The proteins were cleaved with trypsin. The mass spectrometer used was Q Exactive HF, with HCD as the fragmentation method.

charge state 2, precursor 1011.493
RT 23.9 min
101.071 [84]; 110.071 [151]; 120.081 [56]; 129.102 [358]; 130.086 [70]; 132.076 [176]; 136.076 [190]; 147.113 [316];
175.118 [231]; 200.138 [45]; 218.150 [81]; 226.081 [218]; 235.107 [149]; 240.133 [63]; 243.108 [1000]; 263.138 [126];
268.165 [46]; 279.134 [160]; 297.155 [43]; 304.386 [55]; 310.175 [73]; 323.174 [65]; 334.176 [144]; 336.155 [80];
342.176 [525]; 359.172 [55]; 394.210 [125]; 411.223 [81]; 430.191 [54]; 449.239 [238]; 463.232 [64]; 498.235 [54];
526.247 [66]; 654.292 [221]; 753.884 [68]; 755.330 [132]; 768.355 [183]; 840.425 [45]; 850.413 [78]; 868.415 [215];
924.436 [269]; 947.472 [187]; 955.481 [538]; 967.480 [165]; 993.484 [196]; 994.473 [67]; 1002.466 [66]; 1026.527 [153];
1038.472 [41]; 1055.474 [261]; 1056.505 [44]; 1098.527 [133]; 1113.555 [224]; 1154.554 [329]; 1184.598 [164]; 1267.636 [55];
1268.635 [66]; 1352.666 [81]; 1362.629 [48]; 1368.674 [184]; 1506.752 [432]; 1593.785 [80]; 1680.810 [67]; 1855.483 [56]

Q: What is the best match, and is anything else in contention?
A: AKDDSHTIVMGVNQDTYK - highly likely, 90%

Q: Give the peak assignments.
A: {"imm. Q": 101.071, "imm. H": 110.071, "y1-H2O": 129.102, "y1-NH3": 130.086, "imm. Y": 136.076, "y1": 147.113, "b2": 200.138, "b3-H2O": 297.155, "y2": 310.175, "int(VNQ)": 342.176, "y3": 411.223, "b4": 430.191, "y4": 526.247, "b6": 654.292, "b7": 755.330, "y6": 768.355, "a8": 840.425, "b8-H2O": 850.413, "b8": 868.415, "y8": 924.436, "b9": 967.480, "prec-H2O(2+)": 1002.466, "y9-NH3": 1038.472, "y9": 1055.474, "b10": 1098.527, "y10": 1154.554, "y11": 1267.636, "y11 13C": 1268.635, "b13": 1368.674}